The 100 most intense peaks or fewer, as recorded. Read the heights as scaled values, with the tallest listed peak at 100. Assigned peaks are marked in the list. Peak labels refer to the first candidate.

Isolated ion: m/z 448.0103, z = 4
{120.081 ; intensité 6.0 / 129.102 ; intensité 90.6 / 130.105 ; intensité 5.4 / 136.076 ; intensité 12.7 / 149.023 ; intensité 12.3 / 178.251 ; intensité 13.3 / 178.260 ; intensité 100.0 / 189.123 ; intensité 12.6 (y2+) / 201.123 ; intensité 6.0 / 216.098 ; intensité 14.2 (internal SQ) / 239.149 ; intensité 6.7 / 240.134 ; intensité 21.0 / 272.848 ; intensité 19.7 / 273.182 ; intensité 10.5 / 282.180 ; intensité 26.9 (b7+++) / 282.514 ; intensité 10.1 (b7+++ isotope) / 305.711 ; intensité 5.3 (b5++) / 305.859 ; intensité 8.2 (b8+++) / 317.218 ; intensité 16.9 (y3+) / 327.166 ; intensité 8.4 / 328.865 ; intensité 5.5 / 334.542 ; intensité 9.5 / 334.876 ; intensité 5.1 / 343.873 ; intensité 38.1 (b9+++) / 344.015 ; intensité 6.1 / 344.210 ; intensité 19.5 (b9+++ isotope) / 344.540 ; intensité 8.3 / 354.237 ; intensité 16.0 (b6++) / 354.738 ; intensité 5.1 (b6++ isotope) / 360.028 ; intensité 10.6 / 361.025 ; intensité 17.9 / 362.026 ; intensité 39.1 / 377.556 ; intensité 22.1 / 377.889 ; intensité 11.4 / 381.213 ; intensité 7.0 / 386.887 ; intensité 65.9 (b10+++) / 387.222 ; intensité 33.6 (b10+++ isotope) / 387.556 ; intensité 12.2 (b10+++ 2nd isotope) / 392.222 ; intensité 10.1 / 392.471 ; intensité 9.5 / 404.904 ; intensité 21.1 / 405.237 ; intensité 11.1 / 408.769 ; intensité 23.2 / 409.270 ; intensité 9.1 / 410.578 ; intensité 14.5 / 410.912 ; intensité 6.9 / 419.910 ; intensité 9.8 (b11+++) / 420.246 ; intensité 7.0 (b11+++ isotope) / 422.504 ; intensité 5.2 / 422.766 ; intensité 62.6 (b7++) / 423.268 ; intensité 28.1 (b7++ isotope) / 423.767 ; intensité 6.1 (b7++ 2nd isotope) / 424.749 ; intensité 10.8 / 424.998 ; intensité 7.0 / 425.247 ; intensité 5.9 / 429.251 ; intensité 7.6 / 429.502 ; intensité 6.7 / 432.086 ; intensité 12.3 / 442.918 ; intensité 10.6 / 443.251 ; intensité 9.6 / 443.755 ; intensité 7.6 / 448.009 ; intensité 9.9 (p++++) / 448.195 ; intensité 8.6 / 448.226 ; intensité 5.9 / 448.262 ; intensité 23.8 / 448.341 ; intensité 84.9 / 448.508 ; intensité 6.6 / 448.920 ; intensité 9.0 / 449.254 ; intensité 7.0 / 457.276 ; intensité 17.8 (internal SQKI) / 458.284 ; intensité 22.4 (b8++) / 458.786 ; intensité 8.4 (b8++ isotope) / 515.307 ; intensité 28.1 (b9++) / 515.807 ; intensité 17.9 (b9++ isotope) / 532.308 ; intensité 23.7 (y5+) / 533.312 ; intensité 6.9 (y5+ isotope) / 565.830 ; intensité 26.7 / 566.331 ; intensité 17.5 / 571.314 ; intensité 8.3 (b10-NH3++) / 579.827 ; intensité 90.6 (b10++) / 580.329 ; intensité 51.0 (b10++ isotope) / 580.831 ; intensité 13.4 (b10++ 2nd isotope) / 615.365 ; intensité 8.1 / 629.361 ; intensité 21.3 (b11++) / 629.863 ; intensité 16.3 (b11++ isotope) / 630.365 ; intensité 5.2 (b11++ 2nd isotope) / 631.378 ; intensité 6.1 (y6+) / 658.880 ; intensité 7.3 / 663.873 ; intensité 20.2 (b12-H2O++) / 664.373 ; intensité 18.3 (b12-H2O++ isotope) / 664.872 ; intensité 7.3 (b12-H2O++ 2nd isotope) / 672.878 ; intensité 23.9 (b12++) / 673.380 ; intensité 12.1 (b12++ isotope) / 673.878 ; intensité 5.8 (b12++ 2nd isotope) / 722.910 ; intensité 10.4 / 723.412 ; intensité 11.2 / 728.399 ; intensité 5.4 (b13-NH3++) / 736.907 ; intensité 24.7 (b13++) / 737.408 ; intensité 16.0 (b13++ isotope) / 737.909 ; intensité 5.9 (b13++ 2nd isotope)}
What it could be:
#1 RARLLPHANEVSQKIG: 0.99
Modified residues: none
Chemical formula: C77H133N27O22
Monoisotopic mass: 1788.0118 Da
Share of listed intensity explained: 50%
Bonds covered: 10 of 15
Taxon: Homo sapiens
Measured neutral mass: 1788.012 Da
Order not fixed by the main ion series: R1-L5, I15-G16

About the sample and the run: Source species: Homo sapiens. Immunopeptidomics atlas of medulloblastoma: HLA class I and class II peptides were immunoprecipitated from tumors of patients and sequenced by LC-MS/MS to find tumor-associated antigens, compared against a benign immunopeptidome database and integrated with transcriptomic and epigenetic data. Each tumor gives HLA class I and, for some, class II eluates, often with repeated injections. Recorded for this sample: material: brain tumor tissue; clinical group: medulloblastoma; extract: HLA class II immunoprecipitation (Tü39 and L243). Prep note: protease digestion skipped. The instrument in this experiment was Orbitrap Fusion Lumos; ions were fragmented by HCD.